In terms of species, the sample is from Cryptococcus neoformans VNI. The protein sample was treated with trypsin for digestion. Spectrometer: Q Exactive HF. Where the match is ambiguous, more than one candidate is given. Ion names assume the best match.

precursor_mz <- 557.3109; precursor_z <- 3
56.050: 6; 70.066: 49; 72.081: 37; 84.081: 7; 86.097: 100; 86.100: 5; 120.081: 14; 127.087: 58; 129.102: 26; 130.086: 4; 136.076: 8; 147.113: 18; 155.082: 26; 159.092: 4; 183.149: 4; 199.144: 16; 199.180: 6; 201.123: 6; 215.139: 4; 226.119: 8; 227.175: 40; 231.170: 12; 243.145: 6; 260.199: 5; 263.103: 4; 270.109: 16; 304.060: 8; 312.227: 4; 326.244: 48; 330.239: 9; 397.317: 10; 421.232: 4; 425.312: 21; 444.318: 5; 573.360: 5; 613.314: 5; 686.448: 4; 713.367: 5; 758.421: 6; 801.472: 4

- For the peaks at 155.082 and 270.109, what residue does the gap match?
  Observed difference: 115.027. Matching residue: aspartate (D). Residue mass: 115.027.

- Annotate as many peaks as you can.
  147.113 = y1 | 260.199 = y2 | 444.318 = y4 | 573.360 = y5 | 686.448 = y6 | 801.472 = y7 | 758.421 = y13^2+ | 155.082 = b2 | 270.109 = b3 | 129.102 = y1-18 | 130.086 = y1-17 | 127.087 = a2 | 199.180 = LL-28 internal | 227.175 = LL internal | 243.145 = NK internal | 263.103 = DF internal | 70.066 = Imm-P | 84.081 = Imm-K-17 | 86.097 = Imm-L/I | 120.081 = Imm-F

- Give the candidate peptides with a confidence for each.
  GPDFNKPIDLEALLK
Posterior probability: 99%

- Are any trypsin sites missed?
  None present.

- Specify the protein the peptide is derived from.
  deoxyhypusine synthase (CNAG_04822, J9VT38), residues 25 to 39.